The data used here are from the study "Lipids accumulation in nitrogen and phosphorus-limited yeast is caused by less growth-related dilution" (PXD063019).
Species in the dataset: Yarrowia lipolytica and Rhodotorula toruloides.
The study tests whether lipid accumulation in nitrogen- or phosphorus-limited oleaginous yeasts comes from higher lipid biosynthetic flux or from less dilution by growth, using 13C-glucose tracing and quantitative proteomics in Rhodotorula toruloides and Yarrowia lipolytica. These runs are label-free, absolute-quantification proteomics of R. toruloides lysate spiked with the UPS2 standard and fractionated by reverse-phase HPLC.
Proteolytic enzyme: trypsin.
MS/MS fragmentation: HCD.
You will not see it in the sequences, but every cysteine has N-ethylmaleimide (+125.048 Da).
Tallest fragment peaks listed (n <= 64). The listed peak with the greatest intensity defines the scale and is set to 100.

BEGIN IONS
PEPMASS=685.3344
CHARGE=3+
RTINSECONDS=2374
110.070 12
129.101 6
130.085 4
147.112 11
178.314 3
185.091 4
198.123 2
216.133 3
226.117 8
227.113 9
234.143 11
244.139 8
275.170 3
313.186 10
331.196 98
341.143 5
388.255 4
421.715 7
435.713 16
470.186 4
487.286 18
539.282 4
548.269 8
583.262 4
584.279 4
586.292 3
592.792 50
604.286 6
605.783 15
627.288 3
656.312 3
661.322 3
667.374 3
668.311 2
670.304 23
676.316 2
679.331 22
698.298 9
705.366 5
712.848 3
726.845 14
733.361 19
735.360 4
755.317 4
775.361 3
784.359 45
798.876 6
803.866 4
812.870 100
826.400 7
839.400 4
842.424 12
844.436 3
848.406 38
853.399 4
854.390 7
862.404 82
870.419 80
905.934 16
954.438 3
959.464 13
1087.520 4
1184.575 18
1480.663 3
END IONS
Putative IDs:
#1 SRPGSTFHPQDELDGVPSK - 99%
PTMs: none | Theoretical neutral mass: 2052.9865 Da | Precursor error: -2.5 ppm | Matched intensity: 92% | Bond coverage: 14 of 18 | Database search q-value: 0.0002 | Observed mass: 2052.981 Da | Cleavage: one end was not made by the enzyme
Peak identities:
ion	m/z
immonium H	110.070
y(1)-18	129.101
y(1)-17	130.085
y(1)	147.112
internal PS	185.091
internal PQ-28	198.123
y(2)-18	216.133
internal PQ	226.117
b(2)-17	227.113
y(2)	234.143
b(2)	244.139
y(3)-18	313.186
y(3)	331.196
internal PQD	341.143
b(8)(2+)	435.713
internal PQDE	470.186
y(5)	487.286
b(10)(2+)	548.269
y(11)-17(2+)	584.279
b(6)	586.292
y(11)(2+)	592.792
y(17)(3+)	604.286
b(11)(2+)	605.783
internal PGSTFH	627.288
y(12)(2+)	661.322
b(12)(2+)	670.304
parent-18(3+)	679.331
internal PQDELD	698.298
a(7)	705.366
b(13)(2+)	726.845
b(7)	733.361
b(14)-18(2+)	775.361
b(14)(2+)	784.359
b(15)-18(2+)	803.866
b(15)(2+)	812.870
a(8)	842.424
y(8)	844.436
y(16)-18(2+)	848.406
b(8)-17	853.399
b(16)(2+)	862.404
b(8)	870.419
y(17)(2+)	905.934
b(18)(2+)	954.438
y(9)	959.464
y(10)	1087.520
y(11)	1184.575